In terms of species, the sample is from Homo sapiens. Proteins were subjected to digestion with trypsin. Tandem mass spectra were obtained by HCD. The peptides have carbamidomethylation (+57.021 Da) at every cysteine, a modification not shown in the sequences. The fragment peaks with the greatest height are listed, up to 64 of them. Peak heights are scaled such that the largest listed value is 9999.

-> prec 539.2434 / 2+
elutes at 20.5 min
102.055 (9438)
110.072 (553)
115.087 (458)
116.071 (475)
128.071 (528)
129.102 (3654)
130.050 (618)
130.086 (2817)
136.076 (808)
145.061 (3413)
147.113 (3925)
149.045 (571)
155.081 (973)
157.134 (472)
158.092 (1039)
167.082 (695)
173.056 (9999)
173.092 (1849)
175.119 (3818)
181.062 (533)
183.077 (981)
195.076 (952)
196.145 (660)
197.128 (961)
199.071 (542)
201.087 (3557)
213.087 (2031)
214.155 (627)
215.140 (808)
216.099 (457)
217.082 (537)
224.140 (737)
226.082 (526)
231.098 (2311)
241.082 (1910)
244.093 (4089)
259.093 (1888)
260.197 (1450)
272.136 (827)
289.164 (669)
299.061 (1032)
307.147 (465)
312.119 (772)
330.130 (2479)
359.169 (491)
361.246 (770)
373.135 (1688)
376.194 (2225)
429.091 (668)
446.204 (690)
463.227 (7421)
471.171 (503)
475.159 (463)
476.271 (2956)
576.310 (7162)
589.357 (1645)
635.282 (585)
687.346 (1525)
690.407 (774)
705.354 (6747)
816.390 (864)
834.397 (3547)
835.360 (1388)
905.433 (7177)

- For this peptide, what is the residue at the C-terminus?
  R, that is, arginine.

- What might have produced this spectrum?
  [+43.0058]-EAEEISSNR
Conf.: 99%

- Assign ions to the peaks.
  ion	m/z
imm E	102.055
a1	145.061
y1-NH3	158.092
b1	173.056
AE-CO internal	173.092
y1	175.119
AE-H2O internal	183.077
AE internal	201.087
a2	216.099
b2-H2O	226.082
EE-CO internal	231.098
EE-H2O internal	241.082
b2	244.093
EE internal	259.093
y2-NH3	272.136
y2	289.164
AEE-H2O internal	312.119
AEE internal	330.130
y3-NH3	359.169
b3	373.135
y3	376.194
y4-NH3	446.204
y4	463.227
y5	576.310
y6-H2O	687.346
y6	705.354
y7-H2O	816.390
y7	834.397
y8	905.433